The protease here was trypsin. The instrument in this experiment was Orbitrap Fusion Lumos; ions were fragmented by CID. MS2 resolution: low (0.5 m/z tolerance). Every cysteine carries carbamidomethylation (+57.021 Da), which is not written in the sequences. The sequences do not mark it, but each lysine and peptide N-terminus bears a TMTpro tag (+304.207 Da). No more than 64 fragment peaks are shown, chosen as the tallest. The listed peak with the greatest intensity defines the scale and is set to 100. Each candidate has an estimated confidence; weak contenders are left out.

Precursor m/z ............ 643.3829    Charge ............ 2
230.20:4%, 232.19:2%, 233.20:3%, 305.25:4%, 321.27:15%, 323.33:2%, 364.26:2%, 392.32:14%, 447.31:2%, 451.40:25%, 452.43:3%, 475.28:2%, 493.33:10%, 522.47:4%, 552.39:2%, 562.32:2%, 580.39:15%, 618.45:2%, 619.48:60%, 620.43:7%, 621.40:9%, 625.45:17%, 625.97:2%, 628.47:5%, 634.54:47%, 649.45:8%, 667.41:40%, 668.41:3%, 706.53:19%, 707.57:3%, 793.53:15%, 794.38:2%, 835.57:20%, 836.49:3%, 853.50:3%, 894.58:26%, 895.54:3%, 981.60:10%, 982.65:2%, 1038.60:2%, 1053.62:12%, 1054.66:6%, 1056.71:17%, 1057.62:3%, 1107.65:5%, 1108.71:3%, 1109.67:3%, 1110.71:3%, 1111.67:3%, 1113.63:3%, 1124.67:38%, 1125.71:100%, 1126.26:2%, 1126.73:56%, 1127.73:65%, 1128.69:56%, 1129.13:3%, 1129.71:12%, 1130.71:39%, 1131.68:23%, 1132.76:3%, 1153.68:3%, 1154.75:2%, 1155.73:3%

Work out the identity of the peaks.
364.26 → a1
392.32 → b1
451.40 → y1
452.43 → y1 M+1
493.33 → b2
522.47 → y2
552.39 → a3
562.32 → b3-H2O
580.39 → b3
619.48 → y3
620.43 → y3 M+1
634.54 → prec-H2O++
649.45 → b4-H2O
667.41 → b4
668.41 → b4 M+1
706.53 → y4
707.57 → y4 M+1
793.53 → y5
794.38 → y5 M+1
835.57 → b6
836.49 → b6 M+1
894.58 → y6
895.54 → y6 M+1

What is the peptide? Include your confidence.
STSSPAK (0.99)

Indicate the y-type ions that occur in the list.
y1, y2, y3, y4, y5 and y6.